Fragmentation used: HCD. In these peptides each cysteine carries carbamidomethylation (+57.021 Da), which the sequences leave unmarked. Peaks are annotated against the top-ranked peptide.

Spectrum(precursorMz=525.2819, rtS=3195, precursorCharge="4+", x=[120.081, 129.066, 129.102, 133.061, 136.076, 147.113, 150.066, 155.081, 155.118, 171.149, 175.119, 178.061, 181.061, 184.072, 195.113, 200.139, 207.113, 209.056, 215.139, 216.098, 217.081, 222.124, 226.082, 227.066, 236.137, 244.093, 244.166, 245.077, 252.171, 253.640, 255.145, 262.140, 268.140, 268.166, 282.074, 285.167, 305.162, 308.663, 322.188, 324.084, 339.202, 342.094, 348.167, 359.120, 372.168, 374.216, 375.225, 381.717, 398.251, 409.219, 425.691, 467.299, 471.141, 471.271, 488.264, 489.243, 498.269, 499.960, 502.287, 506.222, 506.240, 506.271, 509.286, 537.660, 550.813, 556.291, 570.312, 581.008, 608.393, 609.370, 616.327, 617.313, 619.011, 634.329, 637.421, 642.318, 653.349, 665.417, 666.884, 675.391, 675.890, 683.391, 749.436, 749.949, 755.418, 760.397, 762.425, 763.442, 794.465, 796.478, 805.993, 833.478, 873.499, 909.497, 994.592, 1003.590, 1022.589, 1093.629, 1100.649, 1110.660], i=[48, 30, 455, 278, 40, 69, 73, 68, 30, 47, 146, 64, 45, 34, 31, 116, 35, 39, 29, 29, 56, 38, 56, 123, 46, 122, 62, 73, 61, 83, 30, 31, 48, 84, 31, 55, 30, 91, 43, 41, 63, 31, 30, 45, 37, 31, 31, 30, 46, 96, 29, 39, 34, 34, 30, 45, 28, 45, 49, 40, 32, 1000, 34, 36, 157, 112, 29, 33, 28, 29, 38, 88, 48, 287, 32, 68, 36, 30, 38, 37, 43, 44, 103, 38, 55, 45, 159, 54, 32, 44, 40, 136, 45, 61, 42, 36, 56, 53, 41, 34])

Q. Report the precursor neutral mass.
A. With 1.00728 as the proton mass, (m/z − 1.00728) × 4 = 2097.098 Da.

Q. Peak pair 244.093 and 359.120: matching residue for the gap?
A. Gap: 115.027 | Match: aspartate (D) | Residue mass: 115.027

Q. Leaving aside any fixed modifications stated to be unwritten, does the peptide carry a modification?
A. None.

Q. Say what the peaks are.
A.
175.119	y1 +R
322.188	y2 +F
409.219	y3 +S
506.271	y4 +P
253.640	y4^2
634.329	y5 +Q
762.425	y6 +K
381.717	y6^2
502.287	y9^2 +GLA
550.813	y10^2 +P
749.436	y13^2 +QRL
499.960	y13^3
537.660	y14^3 +I
619.011	y16^3 +DE
244.093	b2 +DQ
359.120	b3 +D
305.162	y2-17
488.264	y4-18
489.243	y4-17
308.663	y5-18^2
226.082	b2-18
227.066	b2-17
342.094	b3-17
471.141	b4-17
216.098	a2
155.081	internal PG
200.139	internal AK
217.081	internal DE-28
245.077	internal DE
268.166	internal LPG
285.167	internal QR
339.202	internal PGLA
398.251	internal IQR
467.299	internal PGLAK
120.081	imm(F)

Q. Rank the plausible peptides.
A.
1. DQDEIQRLPGLAKQPSFR: very high

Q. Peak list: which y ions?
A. y1, y2, y3, y4, y5, y6, y9, y10, y13, y14 and y16.

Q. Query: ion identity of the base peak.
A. Ion: y4. m/z: 506.271. Corresponds to the last 4 residues (PSFR), charge 1+.

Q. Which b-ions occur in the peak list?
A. b2 and b3.

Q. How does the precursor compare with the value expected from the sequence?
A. That is an error of +0.9 ppm, since the calculated m/z is 525.2815.